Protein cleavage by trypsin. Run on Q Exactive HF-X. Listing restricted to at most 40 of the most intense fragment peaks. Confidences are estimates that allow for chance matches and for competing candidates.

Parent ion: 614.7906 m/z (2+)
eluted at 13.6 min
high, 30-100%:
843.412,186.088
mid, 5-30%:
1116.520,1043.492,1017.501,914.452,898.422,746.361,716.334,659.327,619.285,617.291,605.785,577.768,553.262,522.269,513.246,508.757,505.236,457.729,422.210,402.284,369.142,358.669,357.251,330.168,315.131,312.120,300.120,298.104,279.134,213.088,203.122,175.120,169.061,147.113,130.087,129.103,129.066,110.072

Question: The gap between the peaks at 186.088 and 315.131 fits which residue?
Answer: Between the peaks lies a gap of 129.043, matching glutamate (E), for which the residue mass is 129.043.

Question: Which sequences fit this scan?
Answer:
- GQEAPSHSRPY	99%

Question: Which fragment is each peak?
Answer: {"y2": 279.13, "y4": 522.27, "y5": 659.33, "y5(2+)": 330.17, "y6": 746.36, "y7": 843.41, "y7(2+)": 422.21, "y8": 914.45, "y8(2+)": 457.73, "y9": 1043.49, "b2": 186.09, "b3": 315.13, "y9-18(2+)": 513.25, "y10-17(2+)": 577.77, "b2-17": 169.06, "b3-17": 298.10, "b4-17": 369.14, "precursor-18(2+)": 605.79, "immonium H": 110.07}

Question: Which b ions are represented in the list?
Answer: b2 and b3.

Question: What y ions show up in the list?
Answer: y2, y4, y5, y6, y7, y8 and y9.